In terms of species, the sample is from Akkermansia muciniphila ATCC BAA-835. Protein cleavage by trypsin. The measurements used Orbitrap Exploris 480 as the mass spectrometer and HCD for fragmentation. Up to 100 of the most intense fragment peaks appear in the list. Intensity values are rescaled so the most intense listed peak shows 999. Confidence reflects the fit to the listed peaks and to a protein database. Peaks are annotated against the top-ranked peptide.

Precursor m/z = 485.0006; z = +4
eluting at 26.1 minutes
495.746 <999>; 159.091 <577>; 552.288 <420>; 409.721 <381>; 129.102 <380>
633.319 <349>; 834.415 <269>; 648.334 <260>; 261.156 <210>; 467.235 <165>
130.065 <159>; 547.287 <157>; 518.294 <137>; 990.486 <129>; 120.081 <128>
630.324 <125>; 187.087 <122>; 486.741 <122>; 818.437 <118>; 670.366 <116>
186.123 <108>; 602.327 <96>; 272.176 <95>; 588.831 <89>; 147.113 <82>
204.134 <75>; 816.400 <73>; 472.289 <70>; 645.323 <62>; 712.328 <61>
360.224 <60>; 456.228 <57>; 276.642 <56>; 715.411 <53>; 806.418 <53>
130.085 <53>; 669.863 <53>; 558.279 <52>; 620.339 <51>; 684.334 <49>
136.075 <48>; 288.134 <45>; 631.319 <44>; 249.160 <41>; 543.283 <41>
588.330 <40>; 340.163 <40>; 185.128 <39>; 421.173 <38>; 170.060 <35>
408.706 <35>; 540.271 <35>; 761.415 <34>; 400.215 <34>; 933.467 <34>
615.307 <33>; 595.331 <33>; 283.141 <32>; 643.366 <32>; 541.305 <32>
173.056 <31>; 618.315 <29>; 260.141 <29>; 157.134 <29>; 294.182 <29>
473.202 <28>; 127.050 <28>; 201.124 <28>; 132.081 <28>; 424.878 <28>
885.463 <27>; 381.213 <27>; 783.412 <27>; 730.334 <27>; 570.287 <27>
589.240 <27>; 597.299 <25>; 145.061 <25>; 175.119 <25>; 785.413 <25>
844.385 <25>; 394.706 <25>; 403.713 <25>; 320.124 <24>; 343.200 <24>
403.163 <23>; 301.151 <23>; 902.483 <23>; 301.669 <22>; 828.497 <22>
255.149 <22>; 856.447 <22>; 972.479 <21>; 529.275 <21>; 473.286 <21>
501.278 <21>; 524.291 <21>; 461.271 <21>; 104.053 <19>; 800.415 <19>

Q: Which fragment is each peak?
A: 147.113 -> y1, 204.134 -> y2, 261.156 -> y3, 360.224 -> y4, 461.271 -> y5, 518.294 -> y6, 633.319 -> y7, 761.415 -> y8, 381.213 -> y8 2+, 818.437 -> y9, 409.721 -> y9 2+, 933.467 -> y10, 467.235 -> y10 2+, 990.486 -> y11, 495.746 -> y11 2+, 552.288 -> y12 2+, 645.323 -> y13 2+, 343.200 -> b3, 400.215 -> b4, 547.287 -> b5, 648.334 -> b6, 834.415 -> b7, 129.102 -> y1-H2O, 130.085 -> y1-NH3, 186.123 -> y2-H2O, 615.307 -> y7-H2O, 972.479 -> y11-H2O, 486.741 -> y11-H2O 2+, 543.283 -> y12-H2O 2+, 529.275 -> b5-H2O, 630.324 -> b6-H2O, 816.400 -> b7-H2O, 408.706 -> b7-H2O 2+, 620.339 -> a6, 806.418 -> a7, 145.061 -> int DG-CO, 173.056 -> int DG, 201.124 -> int TV, 260.141 -> int TW-CO, 288.134 -> int TW, 301.151 -> int DGK, 320.124 -> int DGF, 421.173 -> int DGFT, 120.081 -> imm(F), 159.091 -> imm(W)

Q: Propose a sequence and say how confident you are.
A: KVDGFTWIGDGKDGTVGGK - firm, 99%